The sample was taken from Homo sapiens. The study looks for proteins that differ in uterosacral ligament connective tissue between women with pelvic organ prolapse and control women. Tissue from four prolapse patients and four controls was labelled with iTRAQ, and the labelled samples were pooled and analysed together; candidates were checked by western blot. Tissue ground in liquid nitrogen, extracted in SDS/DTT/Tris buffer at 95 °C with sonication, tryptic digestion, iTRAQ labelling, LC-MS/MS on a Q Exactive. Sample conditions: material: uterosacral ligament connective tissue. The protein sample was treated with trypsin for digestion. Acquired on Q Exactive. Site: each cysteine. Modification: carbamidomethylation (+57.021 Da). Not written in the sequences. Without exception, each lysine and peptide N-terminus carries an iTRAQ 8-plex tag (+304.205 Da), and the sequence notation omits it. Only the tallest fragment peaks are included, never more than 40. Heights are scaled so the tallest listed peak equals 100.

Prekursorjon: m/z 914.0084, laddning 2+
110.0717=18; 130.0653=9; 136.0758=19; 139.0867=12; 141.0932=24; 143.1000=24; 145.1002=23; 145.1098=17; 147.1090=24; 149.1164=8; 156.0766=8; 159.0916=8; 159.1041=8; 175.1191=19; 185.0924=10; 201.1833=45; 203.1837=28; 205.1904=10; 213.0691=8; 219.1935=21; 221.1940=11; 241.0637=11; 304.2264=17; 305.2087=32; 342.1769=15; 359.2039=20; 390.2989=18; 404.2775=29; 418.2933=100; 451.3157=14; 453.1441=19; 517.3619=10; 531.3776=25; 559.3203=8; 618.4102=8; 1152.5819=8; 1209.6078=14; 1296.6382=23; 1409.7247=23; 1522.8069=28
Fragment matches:
imm Y: 136.0758
imm W: 159.0916
y1: 175.1191
y3-NH3: 342.1769
y3: 359.2039
a1: 390.2989
b1: 418.2933
b2: 531.3776
y5: 559.3203
b3: 618.4102
y9: 1152.5819
y10: 1209.6078
y11: 1296.6382
y12: 1409.7247
Rank 1: LLSGPYFWSLPSR
P(correct): 99%
Lower-ranked matches: none
Mods: only the fixed ones
Error: -0.6 ppm
Cleavages seen: 7 of 12
From protein: Basement membrane-specific heparan sulfate proteoglycan core protein (HSPG2, P98160)
Location: 984-996
Protein's organism: Homo sapiens
Precursor neutral mass: 1826.002 Da